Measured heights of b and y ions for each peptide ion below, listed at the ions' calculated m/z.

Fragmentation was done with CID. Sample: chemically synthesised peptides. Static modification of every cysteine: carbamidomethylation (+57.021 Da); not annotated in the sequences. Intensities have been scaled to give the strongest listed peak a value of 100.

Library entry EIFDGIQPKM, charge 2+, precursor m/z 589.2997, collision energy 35
[243.134, 7%] b2
[278.153, 5%] y2
[375.206, 100%] y3
[390.202, 2%] b3
[468.236, 22%] y8^2+
[503.265, 63%] y4
[505.229, 4%] b4
[514.774, 2%] b9^2+
[524.778, 2%] y9^2+
[616.349, 4%] y5
[673.370, 20%] y6
[675.335, 15%] b6
[788.397, 20%] y7
[803.393, 27%] b7
[935.466, 29%] y8
[1028.541, 2%] b9

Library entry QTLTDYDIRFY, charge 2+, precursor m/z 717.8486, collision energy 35
[230.114, 5%] b2
[329.150, 31%] y2
[343.198, 6%] b3
[438.716, 1%] y6^2+
[444.245, 4%] b4
[485.251, 100%] y3
[546.753, 7%] y8^2+
[553.777, 10%] b9^2+
[559.272, 9%] b5
[598.335, 91%] y4
[603.295, 6%] y9^2+
[627.312, 24%] b10^2+
[713.362, 2%] y5
[837.362, 14%] b7
[876.425, 50%] y6
[950.447, 8%] b8
[991.452, 38%] y7
[1092.500, 31%] y8
[1106.548, 16%] b9
[1205.584, 19%] y9

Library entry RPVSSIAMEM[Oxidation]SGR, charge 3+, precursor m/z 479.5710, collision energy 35
[175.119, 4%] y1
[232.140, 16%] y2
[233.608, 7%] y4^2+
[254.161, 4%] b2
[298.129, 19%] y5^2+
[319.172, 32%] y3
[320.692, 19%] b6^2+
[353.230, 3%] b3
[356.211, 100%] b7^2+
[363.649, 77%] y6^2+
[399.168, 66%] y7^2+
[421.731, 94%] b8^2+
[440.262, 3%] b4
[455.710, 5%] y8^2+
[466.208, 50%] y4
[486.253, 8%] b9^2+
[527.294, 14%] b5
[542.742, 3%] y10^2+
[559.770, 35%] b10^2+
[595.250, 87%] y5
[603.286, 24%] b11^2+
[631.797, 7%] b12^2+
[640.378, 65%] b6
[711.415, 78%] b7
[726.291, 77%] y6
[797.328, 22%] y7
[842.455, 14%] b8

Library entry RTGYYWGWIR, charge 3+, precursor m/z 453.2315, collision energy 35
[175.119, 5%] y1
[237.645, 3%] y3^2+
[266.156, 12%] y4^2+
[288.203, 12%] y2
[321.156, 5%] b5^2+
[359.195, 36%] y5^2+
[414.195, 100%] b6^2+
[440.727, 10%] y6^2+
[442.706, 40%] b7^2+
[474.282, 26%] y3
[478.241, 19%] b4
[522.259, 7%] y7^2+
[531.304, 91%] y4
[535.746, 10%] b8^2+
[592.288, 13%] b9^2+
[601.293, 1%] y9^2+
[641.304, 51%] b5
[717.383, 15%] y5
[827.383, 7%] b6
[884.405, 2%] b7

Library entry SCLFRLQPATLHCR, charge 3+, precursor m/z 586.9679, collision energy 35
[175.119, 2%] y1
[236.608, 4%] y3^2+
[248.070, 16%] b2
[293.150, 2%] y4^2+
[332.665, 2%] b5^2+
[335.150, 9%] y2
[343.674, 15%] y5^2+
[361.154, 8%] b3
[389.207, 3%] b6^2+
[427.719, 34%] y7^2+
[453.237, 23%] b7^2+
[472.209, 31%] y3
[501.763, 7%] b8^2+
[508.222, 3%] b4
[537.282, 13%] b9^2+
[548.290, 5%] y9^2+
[626.341, 10%] y10^2+
[644.348, 3%] b11^2+
[664.324, 8%] b5
[686.340, 40%] y5
[699.875, 33%] y11^2+
[712.877, 7%] b12^2+
[756.417, 100%] y12^2+
[757.377, 21%] y6
[777.408, 10%] b6
[792.892, 3%] b13^2+
[836.432, 9%] y13^2+
[854.430, 65%] y7
[905.466, 38%] b7
[1073.556, 3%] b9
[1174.604, 1%] b10

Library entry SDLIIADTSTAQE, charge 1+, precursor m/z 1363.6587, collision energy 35
[429.234, 2%] b4
[535.236, 2%] y5
[542.318, 6%] b5
[613.356, 10%] b6
[636.284, 7%] y6
[728.383, 14%] b7
[751.310, 14%] y7
[822.348, 28%] y8
[829.430, 36%] b8
[916.462, 22%] b9
[935.432, 9%] y9
[1017.510, 23%] b10
[1048.516, 8%] y10
[1088.547, 91%] b11
[1216.606, 100%] b12
[1276.627, 2%] y12